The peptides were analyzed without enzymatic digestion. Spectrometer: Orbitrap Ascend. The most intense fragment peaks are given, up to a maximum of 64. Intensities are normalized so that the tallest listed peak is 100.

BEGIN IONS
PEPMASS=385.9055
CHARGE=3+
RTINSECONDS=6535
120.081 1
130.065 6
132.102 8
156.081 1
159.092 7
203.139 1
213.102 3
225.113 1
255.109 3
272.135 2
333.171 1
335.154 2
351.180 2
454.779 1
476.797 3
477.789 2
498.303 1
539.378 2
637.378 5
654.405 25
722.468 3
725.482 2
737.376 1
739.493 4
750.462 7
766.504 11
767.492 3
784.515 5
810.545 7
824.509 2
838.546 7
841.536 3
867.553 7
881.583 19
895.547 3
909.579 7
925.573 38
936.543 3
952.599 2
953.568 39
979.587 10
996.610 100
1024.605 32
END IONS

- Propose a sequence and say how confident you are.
  DRLLRIWAL, confident, 99%

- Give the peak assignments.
  y(1) = 132.102, y(2) = 203.139, b(2) = 272.135, b(4) = 498.303, b(5) = 654.405, b(6) = 767.492, b(7) = 953.568, b(8) = 1024.605, y(7)-17 = 867.553, b(2)-17 = 255.109, b(5)-17 = 637.378, b(6)-17 = 750.462, b(7)-17 = 936.543, a(6) = 739.493, a(7) = 925.573, a(8) = 996.610, int RLLR = 539.378, imm W = 159.092

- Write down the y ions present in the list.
  y1 and y2.

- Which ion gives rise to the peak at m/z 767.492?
  Peak at m/z 767.492, assigned b(6): the first 6 residues (DRLLRI), charge 1+.

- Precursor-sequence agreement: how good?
  The calculated m/z is 385.9047, so the error is +2.0 ppm.

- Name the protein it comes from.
  WD repeat and SOCS box-containing protein 2 (WSB2, Q9NYS7), residues 314 to 322.